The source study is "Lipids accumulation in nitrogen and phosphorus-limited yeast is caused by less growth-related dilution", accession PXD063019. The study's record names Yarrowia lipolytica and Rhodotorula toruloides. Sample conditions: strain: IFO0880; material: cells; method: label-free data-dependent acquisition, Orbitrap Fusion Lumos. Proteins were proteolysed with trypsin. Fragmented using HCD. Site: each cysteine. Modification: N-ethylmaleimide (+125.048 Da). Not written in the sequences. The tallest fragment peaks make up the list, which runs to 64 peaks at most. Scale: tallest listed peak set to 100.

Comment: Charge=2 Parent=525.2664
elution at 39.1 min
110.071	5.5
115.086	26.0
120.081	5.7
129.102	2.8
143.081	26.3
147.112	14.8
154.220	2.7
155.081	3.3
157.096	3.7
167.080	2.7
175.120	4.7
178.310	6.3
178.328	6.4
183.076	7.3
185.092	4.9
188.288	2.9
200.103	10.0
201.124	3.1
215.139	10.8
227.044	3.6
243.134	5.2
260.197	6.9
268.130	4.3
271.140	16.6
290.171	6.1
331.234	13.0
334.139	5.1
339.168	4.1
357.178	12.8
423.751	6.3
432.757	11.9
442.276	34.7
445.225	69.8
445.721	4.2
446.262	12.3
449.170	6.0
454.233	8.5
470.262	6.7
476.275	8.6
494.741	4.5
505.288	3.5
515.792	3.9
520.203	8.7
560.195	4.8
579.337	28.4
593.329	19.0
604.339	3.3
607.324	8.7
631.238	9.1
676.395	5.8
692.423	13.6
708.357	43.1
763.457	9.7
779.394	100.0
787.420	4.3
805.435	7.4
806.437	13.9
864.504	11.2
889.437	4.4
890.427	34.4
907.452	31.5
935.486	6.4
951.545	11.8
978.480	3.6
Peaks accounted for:
147.112  y_1
260.197  y_2
331.234  y_3
446.262  y_4
593.329  y_5
708.357  y_6
779.394  y_7
907.452  y_8
454.233  y_8^2+
143.081  b_2
271.140  b_3
129.102  y_1-H2O
889.437  y_8-H2O
890.427  y_8-NH3
445.225  y_8-H2O^2+
445.721  y_8-NH3^2+
115.086  a_2
200.103  internal AQ
334.139  internal ADF
449.170  internal ADFD
120.081  imm. F
Peptide: AAQADFDAIK
Est. probability: 0.99
Modified residues: none; Formula: C46H72N12O16; Calculated mass: 1048.5189 Da; Error: -0.6 ppm; Matched intensity: 58%; Cleavages seen: 8 of 9; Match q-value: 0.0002; Protein's organism: Rhodotorula toruloides; Measured neutral mass: 1048.518 Da; Stretches of unproven order: none